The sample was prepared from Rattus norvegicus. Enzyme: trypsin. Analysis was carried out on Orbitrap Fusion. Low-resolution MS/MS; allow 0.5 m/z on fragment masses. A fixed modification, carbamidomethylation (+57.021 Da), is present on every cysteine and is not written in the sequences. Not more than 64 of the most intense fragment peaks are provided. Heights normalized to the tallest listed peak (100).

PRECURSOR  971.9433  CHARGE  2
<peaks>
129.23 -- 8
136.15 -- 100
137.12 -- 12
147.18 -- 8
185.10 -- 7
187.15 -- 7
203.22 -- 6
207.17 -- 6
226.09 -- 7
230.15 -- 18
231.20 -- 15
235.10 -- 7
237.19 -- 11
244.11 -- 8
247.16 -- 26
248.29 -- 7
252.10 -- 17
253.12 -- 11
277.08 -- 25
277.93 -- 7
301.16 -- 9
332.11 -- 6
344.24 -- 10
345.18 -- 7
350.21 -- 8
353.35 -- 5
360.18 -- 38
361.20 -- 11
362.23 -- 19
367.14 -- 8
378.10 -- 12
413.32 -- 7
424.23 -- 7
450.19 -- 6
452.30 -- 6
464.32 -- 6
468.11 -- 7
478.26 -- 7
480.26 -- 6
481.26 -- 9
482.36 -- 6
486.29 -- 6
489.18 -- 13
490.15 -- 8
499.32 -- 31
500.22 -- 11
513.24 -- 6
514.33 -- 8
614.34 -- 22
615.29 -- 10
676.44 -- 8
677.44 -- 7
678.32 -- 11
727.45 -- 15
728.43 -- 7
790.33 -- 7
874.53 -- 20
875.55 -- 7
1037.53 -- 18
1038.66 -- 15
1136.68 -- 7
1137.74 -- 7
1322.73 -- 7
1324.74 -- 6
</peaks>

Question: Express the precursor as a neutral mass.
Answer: By the relation M = (m/z − 1.00728) × 2, M is 1941.872 Da.

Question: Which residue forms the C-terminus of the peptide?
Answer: Lysine, K.

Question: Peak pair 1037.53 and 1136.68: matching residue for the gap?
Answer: The gap comes to 99.15. The residue that fits is valine (V), residue mass 99.07.

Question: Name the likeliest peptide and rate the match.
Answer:
1) [Acetyl]-AYTENGEVYFIDHNTK - secure

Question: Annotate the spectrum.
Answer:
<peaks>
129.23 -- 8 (y1-H2O)
136.15 -- 100 (immonium Y)
137.12 -- 12 (?)
147.18 -- 8 (y1)
185.10 -- 7 (?)
187.15 -- 7 (?)
203.22 -- 6 (?)
207.17 -- 6 (?)
226.09 -- 7 (?)
230.15 -- 18 (y2-H2O)
231.20 -- 15 (?)
235.10 -- 7 (?)
237.19 -- 11 (?)
244.11 -- 8 (?)
247.16 -- 26 (?)
248.29 -- 7 (?)
252.10 -- 17 (?)
253.12 -- 11 (?)
277.08 -- 25 (b2)
277.93 -- 7 (?)
301.16 -- 9 (?)
332.11 -- 6 (?)
344.24 -- 10 (y3-H2O)
345.18 -- 7 (?)
350.21 -- 8 (a3)
353.35 -- 5 (?)
360.18 -- 38 (b3-H2O)
361.20 -- 11 (b3-H2O 13C)
362.23 -- 19 (y3)
367.14 -- 8 (?)
378.10 -- 12 (b3)
413.32 -- 7 (?)
424.23 -- 7 (?)
450.19 -- 6 (?)
452.30 -- 6 (?)
464.32 -- 6 (?)
468.11 -- 7 (?)
478.26 -- 7 (?)
480.26 -- 6 (?)
481.26 -- 9 (y4-H2O)
482.36 -- 6 (?)
486.29 -- 6 (?)
489.18 -- 13 (b4-H2O)
490.15 -- 8 (?)
499.32 -- 31 (y4)
500.22 -- 11 (y4 13C)
513.24 -- 6 (?)
514.33 -- 8 (?)
614.34 -- 22 (y5)
615.29 -- 10 (y5 13C)
676.44 -- 8 (?)
677.44 -- 7 (?)
678.32 -- 11 (b6)
727.45 -- 15 (y6)
728.43 -- 7 (y6 13C)
790.33 -- 7 (b7-NH3)
874.53 -- 20 (y7)
875.55 -- 7 (y7 13C)
1037.53 -- 18 (y8)
1038.66 -- 15 (?)
1136.68 -- 7 (y9)
1137.74 -- 7 (?)
1322.73 -- 7 (y11)
1324.74 -- 6 (?)
</peaks>

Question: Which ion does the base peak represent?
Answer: At m/z 136.15 the ion is immonium Y, which denotes the immonium ion of tyrosine.

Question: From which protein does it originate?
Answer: RCG56244, isoform CRA_a (rCG_56244, A6IBD5), residues 2 to 17; number of other genes with the same peptide: 1.

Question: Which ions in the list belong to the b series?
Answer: b2, b3 and b6.